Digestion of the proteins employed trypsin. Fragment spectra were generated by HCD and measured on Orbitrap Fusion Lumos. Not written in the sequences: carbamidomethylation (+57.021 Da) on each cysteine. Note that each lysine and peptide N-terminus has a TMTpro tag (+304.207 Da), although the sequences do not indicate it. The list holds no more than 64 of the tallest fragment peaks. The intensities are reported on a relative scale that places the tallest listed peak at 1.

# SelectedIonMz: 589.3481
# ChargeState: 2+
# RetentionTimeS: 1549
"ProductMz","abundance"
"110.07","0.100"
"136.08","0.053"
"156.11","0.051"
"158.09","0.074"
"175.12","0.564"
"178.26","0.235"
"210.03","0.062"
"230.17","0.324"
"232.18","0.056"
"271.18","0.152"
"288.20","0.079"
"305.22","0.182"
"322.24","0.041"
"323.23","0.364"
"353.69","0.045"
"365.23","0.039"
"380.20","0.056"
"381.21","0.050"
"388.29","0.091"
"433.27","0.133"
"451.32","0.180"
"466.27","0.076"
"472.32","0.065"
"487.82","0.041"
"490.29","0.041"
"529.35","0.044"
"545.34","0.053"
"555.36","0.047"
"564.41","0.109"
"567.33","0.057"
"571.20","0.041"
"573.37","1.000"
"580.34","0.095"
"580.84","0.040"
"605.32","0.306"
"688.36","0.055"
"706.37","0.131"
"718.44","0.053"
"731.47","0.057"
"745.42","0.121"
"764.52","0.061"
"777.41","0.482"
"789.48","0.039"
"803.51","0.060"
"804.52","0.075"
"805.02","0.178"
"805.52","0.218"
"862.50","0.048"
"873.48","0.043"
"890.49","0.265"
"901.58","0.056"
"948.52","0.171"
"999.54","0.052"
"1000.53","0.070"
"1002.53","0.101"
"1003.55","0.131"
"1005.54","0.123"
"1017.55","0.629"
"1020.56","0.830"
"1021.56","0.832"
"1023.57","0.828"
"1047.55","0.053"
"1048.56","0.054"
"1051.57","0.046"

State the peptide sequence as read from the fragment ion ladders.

With m/z 589.3481 and charge 2+, the precursor has a neutral mass of 1176.682 Da.

y series, C-terminal residue first, counted from water plus a proton (19.018):
y1 175.12: +156.10 = R
y2 288.20: +113.08 = L/I
y4 472.32: +184.12 = a mass that would fit A + L/I
y5 573.37: +101.05 = T
y7 745.42: +172.05 = a mass that would fit D + G
MH+ - last y ion: 432.27 = Q with the terminal +304.21

b ions in order from the N-terminus, measured from a proton (1.007):
b1 433.27: +432.26 = Q with the terminal +304.21
b2 490.29: +57.02 = G
b3 605.32: +115.03 = D
b4 706.37: +101.05 = T
b5 777.41: +71.04 = A
b6 890.49: +113.08 = L/I
Going from the last b ion to the whole peptide (MH+ minus water): 269.19 = a mass that would fit L/I + R

The matched peptide reads QGDTAILR and has a calculated mass of 1176.679 Da. The masses do not tell L from I, so that choice is not read from the ladders.

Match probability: 99%
Identified fragments:
158.09: y1-NH3
175.12: y1
271.18: y2-NH3
288.20: y2
305.22: tag ion
433.27: b1
472.32: y4
490.29: b2
555.36: y5-H2O
573.37: y5
580.34: parent-H2O++
580.84: parent-NH3++
605.32: b3
688.36: b4-H2O
706.37: b4
745.42: y7
777.41: b5
862.50: a6
890.49: b6